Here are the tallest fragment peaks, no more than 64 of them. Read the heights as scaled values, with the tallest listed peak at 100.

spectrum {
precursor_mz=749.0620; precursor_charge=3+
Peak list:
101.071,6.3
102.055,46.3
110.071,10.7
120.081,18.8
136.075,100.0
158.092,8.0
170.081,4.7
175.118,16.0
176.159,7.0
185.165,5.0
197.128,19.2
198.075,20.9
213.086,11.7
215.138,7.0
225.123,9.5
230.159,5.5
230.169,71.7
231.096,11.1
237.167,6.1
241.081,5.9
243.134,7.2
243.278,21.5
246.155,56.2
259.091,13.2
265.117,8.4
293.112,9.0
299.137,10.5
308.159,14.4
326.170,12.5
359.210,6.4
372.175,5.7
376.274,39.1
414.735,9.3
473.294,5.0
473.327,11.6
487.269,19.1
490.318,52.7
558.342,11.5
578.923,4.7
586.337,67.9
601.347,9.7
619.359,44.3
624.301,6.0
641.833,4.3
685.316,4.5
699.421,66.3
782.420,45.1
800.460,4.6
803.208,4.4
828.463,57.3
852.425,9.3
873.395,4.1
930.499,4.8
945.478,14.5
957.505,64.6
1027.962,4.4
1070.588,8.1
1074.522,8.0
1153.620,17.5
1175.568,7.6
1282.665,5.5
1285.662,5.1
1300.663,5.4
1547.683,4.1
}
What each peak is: 376.274 [y1 +K(tmt)], 490.318 [y2 +N], 619.359 [y3 +E], 782.420 [y4 +Y], 945.478 [y5 +Y], 1074.522 [y6 +E], 1175.568 [y7 +T], 359.210 [b1 +(tmt)-E], 487.269 [b2 +Q], 586.337 [b3 +V], 699.421 [b4 +L], 828.463 [b5 +E], 957.505 [b6 +E], 1070.588 [b7 +L], 473.294 [y2-NH3], 601.347 [y3-H2O], 1153.620 [b8-H2O], 1282.665 [b9-H2O], 558.342 [a3], 197.128 [internal LT-H2O], 213.086 [internal TE-H2O], 215.138 [internal LT], 225.123 [internal LE-H2O], 231.096 [internal TE], 241.081 [internal EE-H2O], 243.134 [internal LE], 259.091 [internal EE], 265.117 [internal EY-CO], 293.112 [internal EY], 372.175 [internal LEE], 101.071 [imm(Q)], 102.055 [imm(E)], 136.075 [imm(Y)], 230.169 [cleaved tag]
Candidate sequences: {"(tmt)-EQVLEELTEYYENK(tmt)": "confident"}
Mods: a TMT 6/10/11-plex tag on the N-terminus and a TMT 6/10/11-plex tag on K14 | Chemical formula: C95[13C]8H159N19[15N]2O34 | Calculated monoisotopic mass: 2244.1567 Da | Explained intensity: 74% | Backbone bonds with an ion: 13 of 13 | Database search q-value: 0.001 | Source protein: Cilia- and flagella-associated protein 57 (NEMVEDRAFT_v1g213283, A7SJM7) | Taxon: Nematostella vectensis | Residues the ladder does not order: none

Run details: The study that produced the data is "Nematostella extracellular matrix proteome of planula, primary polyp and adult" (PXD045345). Organism: Nematostella vectensis. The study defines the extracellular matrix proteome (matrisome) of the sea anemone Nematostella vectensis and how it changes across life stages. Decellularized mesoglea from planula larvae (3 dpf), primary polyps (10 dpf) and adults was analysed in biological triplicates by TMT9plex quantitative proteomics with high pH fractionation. Recorded for this sample: material: decellularized mesoglea (extracellular matrix). For digestion, trypsin was used. These spectra were measured on Q Exactive.